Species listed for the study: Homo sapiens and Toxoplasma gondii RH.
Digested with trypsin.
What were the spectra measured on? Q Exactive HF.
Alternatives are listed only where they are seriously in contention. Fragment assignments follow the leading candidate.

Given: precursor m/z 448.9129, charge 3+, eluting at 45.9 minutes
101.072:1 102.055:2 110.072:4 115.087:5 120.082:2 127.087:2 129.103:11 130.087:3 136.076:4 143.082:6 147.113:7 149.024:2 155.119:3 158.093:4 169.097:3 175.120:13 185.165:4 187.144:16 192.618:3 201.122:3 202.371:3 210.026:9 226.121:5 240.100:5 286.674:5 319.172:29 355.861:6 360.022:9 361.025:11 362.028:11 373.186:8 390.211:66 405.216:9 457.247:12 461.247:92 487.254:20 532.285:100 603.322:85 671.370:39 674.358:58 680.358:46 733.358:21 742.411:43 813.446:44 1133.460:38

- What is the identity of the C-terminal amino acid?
  Arginine (R).

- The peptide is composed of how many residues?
  A total of 14 residues.

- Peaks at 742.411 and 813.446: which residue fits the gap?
  The distance between the peaks is 71.035, which fits the residue mass of alanine (A), 71.037.

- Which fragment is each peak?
  175.120 = y(1) +R, 319.172 = y(3) +GS, 390.211 = y(4) +A, 461.247 = y(5) +A, 532.285 = y(6) +A, 603.322 = y(7) +A, 674.358 = y(8) +A, 487.254 = b(4), 671.370 = b(6) +IA, 742.411 = b(7) +A, 813.446 = b(8) +A, 158.093 = y(1)-NH3, 373.186 = y(4)-NH3, 115.087 = internal-AA-CO, 143.082 = internal-AA, 101.072 = immonium Q, 102.055 = immonium E

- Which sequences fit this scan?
  1. TKEQIAAAAAAGSR [0.99]

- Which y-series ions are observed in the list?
  y1, y3, y4, y5, y6, y7 and y8.

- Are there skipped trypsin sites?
  Uncut after K2; total 1.

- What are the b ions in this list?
  b4, b6, b7 and b8.